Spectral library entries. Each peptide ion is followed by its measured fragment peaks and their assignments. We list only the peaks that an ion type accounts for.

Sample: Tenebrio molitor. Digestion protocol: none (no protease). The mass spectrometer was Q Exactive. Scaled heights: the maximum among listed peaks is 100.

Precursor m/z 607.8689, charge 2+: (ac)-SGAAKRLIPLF
[86.097, 10] [immonium L/I]
[102.055, 1] [a1]
[120.081, 8] [immonium F]
[130.050, 3] [b1]
[166.086, 9] [y1]
[169.061, 8] [b2-18]
[183.149, 30] [int. IP-28]
[187.071, 5] [b2]
[211.144, 40] [int. IP]
[230.114, 4] [a3]
[258.109, 13] [b3]
[279.171, 9] [y2]
[329.146, 3] [b4]
[376.223, 52] [y3]
[489.308, 2] [y4]
[511.371, 2] [int. KRLI]
[613.342, 5] [b6]
[698.431, 3] [a7]
[709.401, 1] [b7-17]
[726.426, 10] [b7]
[758.494, 4] [y6]
[811.516, 36] [a8]
[822.491, 1] [b8-17]
[839.510, 100] [b8]
[886.588, 7] [y7]
[908.572, 11] [a9]
[936.565, 14] [b9]
[957.625, 10] [y8]
[1021.654, 22] [a10]
[1028.664, 1] [y9]
[1049.649, 21] [b10]
[1085.683, 3] [y10]
[1214.726, 89] [precursor]
Probability: 99%

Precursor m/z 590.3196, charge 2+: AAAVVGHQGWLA
[86.097, 100] [immonium L/I]
[90.056, 4] [y1]
[110.072, 4] [immonium H]
[115.087, 24] [a2]
[143.082, 48] [b2]
[143.118, 14] [int. AV-28]
[159.092, 24] [immonium W]
[171.113, 7] [int. AV]
[203.139, 36] [y2]
[214.119, 67] [b3]
[242.150, 5] [int. AAV]
[285.192, 27] [a4]
[313.187, 32] [b4]
[323.146, 6] [int. GHQ]
[341.219, 4] [int. AAVV]
[372.167, 5] [int. QGW]
[384.261, 4] [a5]
[412.256, 6] [b5]
[422.215, 6] [int. VGHQ]
[574.298, 4] [y5]
[606.337, 4] [b7]
[711.358, 6] [y6]
[734.395, 8] [b8]
[768.380, 24] [y7]
[791.416, 27] [b9]
[867.449, 40] [y8]
[949.496, 29] [y9-17]
[966.517, 11] [y9]
[977.495, 69] [b10]
[1037.553, 11] [y10]
Probability: 99%

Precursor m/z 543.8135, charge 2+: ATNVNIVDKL
[84.082, 13] [immonium K-17]
[86.097, 100] [immonium L/I]
[87.056, 49] [immonium N]
[88.040, 11] [immonium D]
[132.102, 14] [y1]
[145.097, 60] [a2]
[155.082, 16] [b2-18]
[173.092, 51] [b2]
[260.197, 34] [y2]
[269.125, 27] [b3-18]
[287.135, 39] [b3]
[327.203, 21] [int. VNI]
[328.162, 12] [int. NVN]
[343.198, 9] [int. VDK]
[358.209, 18] [a4]
[375.224, 35] [y3]
[386.204, 18] [b4]
[441.246, 12] [int. NVNI]
[456.282, 6] [y4-18]
[474.293, 43] [y4]
[483.220, 6] [b5-17]
[587.377, 22] [y5]
[596.302, 6] [b6-17]
[613.331, 12] [b6]
[701.420, 80] [y6]
[800.488, 34] [y7]
[897.504, 7] [y8-17]
[914.532, 70] [y8]
Probability: 99%

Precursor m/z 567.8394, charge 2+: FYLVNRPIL
[86.097, 42] [immonium L/I]
[120.081, 69] [immonium F]
[132.102, 3] [y1]
[136.076, 56] [immonium Y]
[183.149, 3] [int. PI-28]
[185.165, 7] [int. LV-28]
[211.144, 4] [int. PI]
[213.160, 4] [int. LV]
[249.160, 4] [int. YL-28]
[271.152, 2] [int. NR]
[277.155, 3] [int. YL]
[283.144, 91] [a2]
[311.139, 48] [b2]
[342.238, 3] [y3]
[370.220, 3] [int. VNR]
[424.224, 12] [b3]
[483.304, 4] [int. LVNR]
[498.340, 3] [y4]
[612.383, 36] [y5]
[711.451, 61] [y6]
[824.536, 100] [y7]
[987.601, 11] [y8]
Probability: 99%

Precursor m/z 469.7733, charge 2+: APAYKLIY
[70.066, 100] [immonium P]
[84.082, 11] [immonium K-17]
[86.097, 49] [immonium L/I]
[136.076, 22] [immonium Y]
[141.102, 77] [a2]
[169.097, 56] [b2]
[182.081, 64] [y1]
[199.181, 5] [int. LI-28]
[207.113, 2] [int. AY-28]
[227.176, 5] [int. LI]
[235.108, 2] [int. AY]
[240.134, 8] [b3]
[292.166, 10] [int. YK]
[295.165, 7] [y2]
[332.161, 7] [int. PAY]
[355.271, 5] [int. KLI]
[363.203, 7] [int. AYK]
[375.203, 3] [a4]
[403.198, 3] [b4]
[405.250, 5] [int. YKL]
[460.256, 11] [int. PAYK]
[476.288, 27] [int. AYKL]
[518.334, 6] [y4-18]
[531.294, 3] [b5]
[536.345, 8] [y4]
[573.340, 14] [int. PAYKL]
[616.382, 2] [a6]
[626.367, 4] [b6-18]
[644.376, 13] [b6]
[686.424, 20] [int. PAYKLI]
[699.407, 15] [y5]
[729.468, 6] [a7]
[757.462, 11] [b7]
[770.444, 22] [y6]
[867.500, 49] [y7]
Probability: 99%